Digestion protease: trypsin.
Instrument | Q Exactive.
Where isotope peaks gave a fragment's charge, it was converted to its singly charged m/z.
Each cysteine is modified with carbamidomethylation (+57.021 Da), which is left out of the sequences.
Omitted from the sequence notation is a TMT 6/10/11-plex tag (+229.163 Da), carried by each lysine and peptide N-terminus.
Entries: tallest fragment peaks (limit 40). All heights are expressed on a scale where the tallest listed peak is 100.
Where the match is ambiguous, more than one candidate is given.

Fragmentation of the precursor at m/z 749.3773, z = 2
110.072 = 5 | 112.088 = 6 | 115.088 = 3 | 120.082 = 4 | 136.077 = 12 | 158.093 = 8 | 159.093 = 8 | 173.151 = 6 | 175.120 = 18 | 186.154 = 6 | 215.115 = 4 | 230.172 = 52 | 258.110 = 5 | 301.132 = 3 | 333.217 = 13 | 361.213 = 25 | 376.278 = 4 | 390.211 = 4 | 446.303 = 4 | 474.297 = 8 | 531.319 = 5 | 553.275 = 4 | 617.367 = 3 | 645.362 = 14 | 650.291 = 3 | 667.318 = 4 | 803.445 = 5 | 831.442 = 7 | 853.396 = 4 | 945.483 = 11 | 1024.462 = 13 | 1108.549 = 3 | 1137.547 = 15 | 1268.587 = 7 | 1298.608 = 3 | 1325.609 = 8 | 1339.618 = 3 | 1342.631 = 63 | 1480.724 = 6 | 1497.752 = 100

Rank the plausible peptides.
MIGNWNYGTGR
ID confidence: firm, 99%
Other contenders: -

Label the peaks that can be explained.
ion	m/z
imm R-NH3	112.088
imm Y	136.077
y1-NH3	158.093
imm W	159.093
y1	175.120
y2-NH3	215.115
intact tag	230.172
a1	333.217
b1	361.213
y4	390.211
a2	446.303
b2	474.297
b3	531.319
y5	553.275
a4	617.367
b4	645.362
y6-NH3	650.291
y6	667.318
a5	803.445
b5	831.442
y7	853.396
b6	945.483
y9	1024.462
b7	1108.549
y10	1137.547
parent	1497.752

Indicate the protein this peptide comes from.
Small ribosomal subunit protein uS9 (rpsI, Q0KED8), residues 1 to 11.